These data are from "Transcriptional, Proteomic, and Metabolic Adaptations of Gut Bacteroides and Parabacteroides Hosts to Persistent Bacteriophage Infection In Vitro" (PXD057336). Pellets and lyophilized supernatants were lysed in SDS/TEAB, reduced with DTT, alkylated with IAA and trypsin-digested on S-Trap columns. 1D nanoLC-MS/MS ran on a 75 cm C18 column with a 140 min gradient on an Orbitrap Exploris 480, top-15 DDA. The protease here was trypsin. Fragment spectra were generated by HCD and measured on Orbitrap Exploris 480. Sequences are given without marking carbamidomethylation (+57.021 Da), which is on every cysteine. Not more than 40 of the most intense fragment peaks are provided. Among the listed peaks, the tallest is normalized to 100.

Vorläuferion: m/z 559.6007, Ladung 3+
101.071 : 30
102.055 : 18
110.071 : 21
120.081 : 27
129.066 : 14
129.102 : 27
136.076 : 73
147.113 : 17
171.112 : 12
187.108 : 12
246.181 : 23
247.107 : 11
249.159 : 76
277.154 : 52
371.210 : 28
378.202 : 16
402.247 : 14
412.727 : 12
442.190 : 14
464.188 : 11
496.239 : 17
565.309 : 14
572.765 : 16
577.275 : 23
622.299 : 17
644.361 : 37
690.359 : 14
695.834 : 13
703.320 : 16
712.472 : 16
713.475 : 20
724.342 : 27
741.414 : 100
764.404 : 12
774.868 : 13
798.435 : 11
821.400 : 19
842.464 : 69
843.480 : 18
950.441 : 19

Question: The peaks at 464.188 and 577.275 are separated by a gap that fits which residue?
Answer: The observed gap, 113.087, agrees with the residue mass of leucine or isoleucine (L/I), 113.084.

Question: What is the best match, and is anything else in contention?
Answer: GATGFVGHEMILECR
Reliability: 99%

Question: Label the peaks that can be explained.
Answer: 101.07 [a2], 102.06 [immonium E], 110.07 [immonium H], 120.08 [immonium F], 129.07 [b2], 464.19 [y3], 572.77 [y9++], 577.28 [y4], 622.30 [y10++], 690.36 [y5], 695.83 [y11++], 724.34 [y12++], 774.87 [y13++], 821.40 [y6], 950.44 [y7]
Likely interfering peptide: YLTPPSVDVK [z=2] - 147.11 [y1], 246.18 [y2], 277.15 [b2], 378.20 [b3], 644.36 [y6], 741.41 [y7], 842.46 [y8]